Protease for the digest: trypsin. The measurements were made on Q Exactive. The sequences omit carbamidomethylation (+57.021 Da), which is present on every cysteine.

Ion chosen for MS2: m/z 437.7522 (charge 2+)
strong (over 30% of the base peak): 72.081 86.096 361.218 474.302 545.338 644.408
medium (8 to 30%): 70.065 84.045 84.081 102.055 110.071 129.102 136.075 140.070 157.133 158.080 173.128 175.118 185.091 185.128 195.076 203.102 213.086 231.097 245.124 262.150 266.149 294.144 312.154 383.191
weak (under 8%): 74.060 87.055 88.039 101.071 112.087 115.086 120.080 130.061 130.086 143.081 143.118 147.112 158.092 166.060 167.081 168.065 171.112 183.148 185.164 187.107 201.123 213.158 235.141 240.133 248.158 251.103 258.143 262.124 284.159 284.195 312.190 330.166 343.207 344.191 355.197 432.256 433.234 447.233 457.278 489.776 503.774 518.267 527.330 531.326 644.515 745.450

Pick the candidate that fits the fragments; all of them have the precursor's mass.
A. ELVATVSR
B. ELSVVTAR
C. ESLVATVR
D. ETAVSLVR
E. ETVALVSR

(E)

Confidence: 0.99
Interpreted peaks:
72.081: imm V
74.060: imm T
84.045: imm E-H2O
86.096: imm L/I
102.055: a(1)
112.087: imm R-NH3
143.118: internal VA-CO
157.133: internal AL-CO
158.092: y(1)-NH3
171.112: internal VA
173.128: internal TV-CO
175.118: y(1)
185.128: internal AL
185.164: internal LV-CO
187.107: internal VS
201.123: internal TV
203.102: a(2)
213.086: b(2)-H2O
213.158: internal LV
231.097: b(2)
245.124: y(2)-NH3
262.150: y(2)
284.195: internal VAL
312.154: b(3)-H2O
330.166: b(3)
343.207: y(3)-H2O
344.191: y(3)-NH3
361.218: y(3)
383.191: b(4)-H2O
457.278: y(4)-NH3
474.302: y(4)
527.330: y(5)-H2O
545.338: y(5)
644.408: y(6)
745.450: y(7)